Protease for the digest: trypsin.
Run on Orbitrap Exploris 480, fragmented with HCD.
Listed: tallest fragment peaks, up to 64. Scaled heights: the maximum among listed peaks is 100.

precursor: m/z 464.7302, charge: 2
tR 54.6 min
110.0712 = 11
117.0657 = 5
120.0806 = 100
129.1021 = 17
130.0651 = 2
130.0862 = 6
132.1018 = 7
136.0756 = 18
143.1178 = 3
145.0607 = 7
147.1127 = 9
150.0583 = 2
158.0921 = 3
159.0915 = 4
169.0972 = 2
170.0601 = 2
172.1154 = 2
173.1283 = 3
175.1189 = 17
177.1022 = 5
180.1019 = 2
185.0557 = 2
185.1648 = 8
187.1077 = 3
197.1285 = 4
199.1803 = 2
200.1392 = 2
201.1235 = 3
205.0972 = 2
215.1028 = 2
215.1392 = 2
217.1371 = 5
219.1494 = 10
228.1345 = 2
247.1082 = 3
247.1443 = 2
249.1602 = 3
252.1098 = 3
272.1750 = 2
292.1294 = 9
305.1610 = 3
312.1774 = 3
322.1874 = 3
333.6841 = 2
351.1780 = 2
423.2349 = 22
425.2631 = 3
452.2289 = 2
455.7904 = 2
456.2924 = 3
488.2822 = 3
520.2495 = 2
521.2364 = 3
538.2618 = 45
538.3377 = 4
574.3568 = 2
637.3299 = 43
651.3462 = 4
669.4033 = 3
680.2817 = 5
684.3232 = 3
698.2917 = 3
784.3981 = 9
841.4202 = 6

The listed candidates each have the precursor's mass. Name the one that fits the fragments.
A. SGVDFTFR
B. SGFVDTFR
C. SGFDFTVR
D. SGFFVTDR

Answer: B
Totals of matched b and y ions: 6 for A, 9 for B, 6 for C and 7 for D.

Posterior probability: 99%
Peak identities: 175.12: y1, 322.19: y2, 423.23: y3, 538.26: y4, 637.33: y5, 784.40: y6, 841.42: y7, 145.06: b2, 292.13: b3, 158.09: y1-NH3, 305.16: y2-NH3, 520.25: y4-H2O, 521.24: y4-NH3, 117.07: a2, 177.10: internal GF-CO, 187.11: internal VD-CO, 205.10: internal GF, 215.10: internal VD, 219.15: internal FV-CO, 247.14: internal FV, 120.08: imm. F